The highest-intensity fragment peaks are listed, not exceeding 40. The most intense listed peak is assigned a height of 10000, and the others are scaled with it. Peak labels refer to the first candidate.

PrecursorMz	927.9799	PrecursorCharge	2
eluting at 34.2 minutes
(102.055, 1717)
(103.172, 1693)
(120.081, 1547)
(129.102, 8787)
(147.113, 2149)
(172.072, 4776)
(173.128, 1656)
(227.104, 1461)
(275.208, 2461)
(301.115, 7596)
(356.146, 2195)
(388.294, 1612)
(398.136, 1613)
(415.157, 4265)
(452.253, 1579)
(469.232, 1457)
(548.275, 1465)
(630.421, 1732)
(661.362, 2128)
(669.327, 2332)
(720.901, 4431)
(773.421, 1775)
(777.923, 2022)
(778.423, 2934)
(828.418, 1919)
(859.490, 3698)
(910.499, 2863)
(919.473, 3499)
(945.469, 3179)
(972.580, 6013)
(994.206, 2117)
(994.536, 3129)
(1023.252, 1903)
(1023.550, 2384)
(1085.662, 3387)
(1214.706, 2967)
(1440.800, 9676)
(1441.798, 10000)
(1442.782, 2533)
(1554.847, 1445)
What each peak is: 102.055 -> Imm-E, 129.102 -> y1-H2O, 147.113 -> y1, 172.072 -> b2, 227.104 -> int. PE, 275.208 -> y2, 301.115 -> b3, 356.146 -> int. PEE, 388.294 -> y3, 398.136 -> b4-NH3, 415.157 -> b4, 469.232 -> int. PEEI, 630.421 -> y5, 720.901 -> y12++, 777.923 -> y13++, 778.423 -> y13++ isotope, 859.490 -> y7, 919.473 -> precursor-NH3++, 972.580 -> y8, 1085.662 -> y9, 1214.706 -> y10, 1440.800 -> y12, 1441.798 -> y12 isotope, 1554.847 -> y13
Shortlist:
#1 NGENPEEILNDLEIKK: 99%
Formula: C79H131N21O30 | Calculated mass: 1853.9371 Da | Intensity explained: 73% | Bond coverage: 11 of 15 | From protein: DNA-directed RNA polymerase subunit Rpo10 (rpo10, Q6LXM4) | Location: 27-42 | Taxon: Methanococcus maripaludis | Observed mass: 1853.945 Da | Residues the ladder does not order: N1-G2, P5-E6, N10-D11, L12-E13

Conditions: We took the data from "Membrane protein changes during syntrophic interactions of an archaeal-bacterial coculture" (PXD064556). Species in the dataset: Nitratidesulfovibrio vulgaris str. Hildenborough and Methanococcus maripaludis S2. Sample conditions: treatment: monoculture; material: whole cells; medium: CCMA medium, anaerobic, 37 °C; time: stationary phase. enzyme=trypsin. The spectra come from Orbitrap Exploris 480, and fragmentation was by HCD.